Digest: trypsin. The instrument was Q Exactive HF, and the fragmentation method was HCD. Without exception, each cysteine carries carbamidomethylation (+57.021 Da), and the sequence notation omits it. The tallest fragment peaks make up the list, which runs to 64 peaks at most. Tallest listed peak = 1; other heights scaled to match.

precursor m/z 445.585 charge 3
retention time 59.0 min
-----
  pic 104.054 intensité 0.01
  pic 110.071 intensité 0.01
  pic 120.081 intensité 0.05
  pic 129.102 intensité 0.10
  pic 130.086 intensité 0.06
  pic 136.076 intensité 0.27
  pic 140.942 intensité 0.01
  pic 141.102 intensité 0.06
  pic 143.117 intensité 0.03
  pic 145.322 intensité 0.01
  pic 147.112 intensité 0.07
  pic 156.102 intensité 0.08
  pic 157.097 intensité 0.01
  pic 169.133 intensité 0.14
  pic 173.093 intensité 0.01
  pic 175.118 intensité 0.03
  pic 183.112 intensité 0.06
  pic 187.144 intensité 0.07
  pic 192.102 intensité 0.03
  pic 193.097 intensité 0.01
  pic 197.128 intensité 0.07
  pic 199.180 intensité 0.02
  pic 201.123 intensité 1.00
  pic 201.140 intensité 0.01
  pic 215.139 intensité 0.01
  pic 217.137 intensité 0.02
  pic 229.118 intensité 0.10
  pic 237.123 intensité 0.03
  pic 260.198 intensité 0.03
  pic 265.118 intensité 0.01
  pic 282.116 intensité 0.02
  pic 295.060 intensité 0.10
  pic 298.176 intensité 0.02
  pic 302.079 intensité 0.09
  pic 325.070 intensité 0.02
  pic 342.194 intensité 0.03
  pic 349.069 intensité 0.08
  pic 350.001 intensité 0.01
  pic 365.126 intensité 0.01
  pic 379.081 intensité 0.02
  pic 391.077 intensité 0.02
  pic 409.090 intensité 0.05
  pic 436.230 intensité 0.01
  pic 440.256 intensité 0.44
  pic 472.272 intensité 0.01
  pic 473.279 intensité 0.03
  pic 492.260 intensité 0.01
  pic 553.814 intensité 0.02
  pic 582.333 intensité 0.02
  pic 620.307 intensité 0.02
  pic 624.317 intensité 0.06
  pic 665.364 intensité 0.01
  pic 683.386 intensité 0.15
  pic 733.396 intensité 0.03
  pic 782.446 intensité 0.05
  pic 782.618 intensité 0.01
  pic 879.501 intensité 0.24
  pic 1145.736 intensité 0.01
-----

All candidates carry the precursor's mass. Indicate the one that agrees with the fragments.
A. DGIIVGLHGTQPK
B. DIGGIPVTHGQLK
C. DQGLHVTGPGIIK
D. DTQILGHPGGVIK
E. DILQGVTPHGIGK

DIGGIPVTHGQLK, option B.

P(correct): 99%
Peak annotations:
- 201.123: a(2)
- 440.256: y(8)(2+)
- 879.501: y(8)
- 683.386: y(6)
- 169.133: int(PV-CO)
- 229.118: b(2)
- 129.102: y(1)-H2O
- 147.112: y(1)
- 197.128: int(PV)
- 130.086: y(1)-NH3
- 782.446: y(7)
- 260.198: y(2)
- 342.194: y(6)(2+)
- 582.333: y(5)
- 553.814: y(11)(2+)
- 298.176: int(PVT)
- 665.364: y(6)-H2O
- 436.230: int(HGQL)
- 110.071: immonium H